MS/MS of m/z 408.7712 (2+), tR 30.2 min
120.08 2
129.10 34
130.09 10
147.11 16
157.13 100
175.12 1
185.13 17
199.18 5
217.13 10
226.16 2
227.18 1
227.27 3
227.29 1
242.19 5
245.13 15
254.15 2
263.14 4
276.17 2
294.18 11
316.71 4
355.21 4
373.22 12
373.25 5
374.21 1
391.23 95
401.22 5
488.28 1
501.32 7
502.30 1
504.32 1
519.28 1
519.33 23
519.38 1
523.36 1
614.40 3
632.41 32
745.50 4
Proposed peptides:
#1 AIIKPFK, firm
PTMs: none; Monoisotopic mass: 815.5269 Da; Mass error: +1.1 ppm; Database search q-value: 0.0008; Precursor neutral mass: 815.528 Da; Specificity: one end was not made by the enzyme
Explained peaks: {"147.11": "y(1)", "294.18": "y(2)", "391.23": "y(3)", "519.33": "y(4)", "632.41": "y(5)", "316.71": "y(5)++", "745.50": "y(6)", "373.25": "y(6)++", "185.13": "b(2)", "523.36": "b(5)", "129.10": "y(1)-H2O", "130.09": "y(1)-NH3", "276.17": "y(2)-H2O", "373.22": "y(3)-H2O", "374.21": "y(3)-NH3", "501.32": "y(4)-H2O", "502.30": "y(4)-NH3", "157.13": "a(2)", "199.18": "internal-II-CO", "217.13": "internal-PF-CO", "226.16": "internal-KP", "227.18": "internal-II", "242.19": "internal-IK", "245.13": "internal-PF", "120.08": "imm(F)"}

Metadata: Enzyme used for proteolysis: trypsin. The fragments were produced by HCD.